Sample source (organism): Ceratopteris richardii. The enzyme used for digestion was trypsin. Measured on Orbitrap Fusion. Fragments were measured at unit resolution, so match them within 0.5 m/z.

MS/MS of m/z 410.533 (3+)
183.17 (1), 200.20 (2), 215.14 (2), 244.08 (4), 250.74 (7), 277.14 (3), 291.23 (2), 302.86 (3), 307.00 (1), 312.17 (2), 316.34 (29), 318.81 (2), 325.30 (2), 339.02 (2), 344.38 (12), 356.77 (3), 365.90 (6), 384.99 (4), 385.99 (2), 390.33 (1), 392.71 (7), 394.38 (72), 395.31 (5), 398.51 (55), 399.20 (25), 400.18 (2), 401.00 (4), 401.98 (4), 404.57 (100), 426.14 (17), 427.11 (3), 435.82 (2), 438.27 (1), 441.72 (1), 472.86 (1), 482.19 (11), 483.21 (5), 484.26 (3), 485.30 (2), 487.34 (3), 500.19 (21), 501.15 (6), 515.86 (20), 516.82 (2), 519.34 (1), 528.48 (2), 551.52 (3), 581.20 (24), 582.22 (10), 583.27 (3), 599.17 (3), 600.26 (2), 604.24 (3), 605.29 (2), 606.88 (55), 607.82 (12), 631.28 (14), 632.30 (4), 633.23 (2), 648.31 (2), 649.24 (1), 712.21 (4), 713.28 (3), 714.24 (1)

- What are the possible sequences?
  QAGWGVMTSHR
Confidence: confident

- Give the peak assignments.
  y2	312.17
y5^2+	316.34
y9^3+	344.38
y7^2+	394.38
y3	399.20
y3 isotope	400.18
prec-18^3+	404.57
b4-17	426.14
b4-17 isotope	427.11
y4-18 or b5-18	482.19
y8^2+	487.34
y4 or b5	500.19
y9^2+	515.86
b6-18	581.20
b6-18 isotope	582.22
b6	599.17
b6 isotope	600.26
y5	631.28
y5 isotope	632.30